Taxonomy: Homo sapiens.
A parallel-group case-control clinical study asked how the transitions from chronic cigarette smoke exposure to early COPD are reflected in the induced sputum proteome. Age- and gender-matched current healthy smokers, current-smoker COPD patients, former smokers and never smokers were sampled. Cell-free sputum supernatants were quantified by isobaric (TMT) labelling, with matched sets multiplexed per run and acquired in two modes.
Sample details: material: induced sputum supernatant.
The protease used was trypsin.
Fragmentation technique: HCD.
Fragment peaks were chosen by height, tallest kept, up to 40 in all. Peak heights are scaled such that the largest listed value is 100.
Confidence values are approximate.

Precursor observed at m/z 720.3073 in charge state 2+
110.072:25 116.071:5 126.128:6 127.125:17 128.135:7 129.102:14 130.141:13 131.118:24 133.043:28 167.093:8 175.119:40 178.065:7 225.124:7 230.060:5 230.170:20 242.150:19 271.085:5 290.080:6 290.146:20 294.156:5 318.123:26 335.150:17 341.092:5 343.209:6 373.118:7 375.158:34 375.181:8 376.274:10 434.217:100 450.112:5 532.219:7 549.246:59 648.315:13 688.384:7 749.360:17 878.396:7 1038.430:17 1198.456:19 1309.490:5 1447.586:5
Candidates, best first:
#1 IQC(cam)C(cam)ETVN(deam)VC(cam)R, confident
Molecular formula: C55H94N18O21S3 | Bond coverage: 9 of 10 | From protein: Mucin-5AC (MUC5AC, P98088) | Species: Homo sapiens
Fragment ions: 133.043 is imm C(cam), 175.119 is y1+, 225.124 is b2-NH3+, 242.150 is b2+, 290.080 is int. C(cam)E, 318.123 is y2-NH3+, 335.150 is y2+, 375.181 is y6++, 434.217 is y3+, 450.112 is int. C(cam)C(cam)E, 532.219 is y4-NH3+, 549.246 is y4+, 648.315 is y5+, 749.360 is y6+, 878.396 is y7+, 1038.430 is y8+, 1198.456 is y9+, 1309.490 is y10-NH3+